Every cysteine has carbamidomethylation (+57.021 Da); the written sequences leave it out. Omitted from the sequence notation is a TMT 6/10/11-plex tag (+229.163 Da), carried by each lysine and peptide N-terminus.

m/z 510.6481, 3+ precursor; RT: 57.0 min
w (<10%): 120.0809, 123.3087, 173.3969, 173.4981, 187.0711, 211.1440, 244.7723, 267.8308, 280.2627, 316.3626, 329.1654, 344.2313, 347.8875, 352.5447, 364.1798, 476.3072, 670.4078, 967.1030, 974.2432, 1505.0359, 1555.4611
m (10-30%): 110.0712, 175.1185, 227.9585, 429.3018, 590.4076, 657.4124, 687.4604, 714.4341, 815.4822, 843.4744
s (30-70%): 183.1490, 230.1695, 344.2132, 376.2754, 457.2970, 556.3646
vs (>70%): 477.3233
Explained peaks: y1 at 376.2754, y2 at 477.3233, y3 at 590.4076, y4 at 687.4604, y4²⁺ at 344.2313, b1 at 344.2132, b2 at 457.2970, b3 at 556.3646, b4 at 657.4124, b5 at 714.4341, b6 at 843.4744, a2 at 429.3018, a6 at 815.4822, int(PI-CO) at 183.1490, int(GE) at 187.0711, int(PI) at 211.1440, intact tag at 230.1695
Proposed peptides: {"NLVTGEPITK": 0.99}
Modifications: only the fixed ones
Monoisotopic mass: 1528.9230 Da
Intensity explained: 79%
Backbone bonds with an ion: 9 of 9
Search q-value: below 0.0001
Precursor neutral mass: 1528.922 Da
Residues whose order the peaks leave open: none

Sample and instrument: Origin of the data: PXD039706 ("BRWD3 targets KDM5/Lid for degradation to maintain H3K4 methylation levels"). The sample material stems from Drosophila melanogaster. The sample: material: embryos; time: 18-24 h after egg laying; extract: anti-HA immunoprecipitation; mixed conditions: BRWD3-HA IP and Oregon-R control IP, 3 replicates each. Proteins were digested with trypsin. Setup: Orbitrap Fusion, HCD.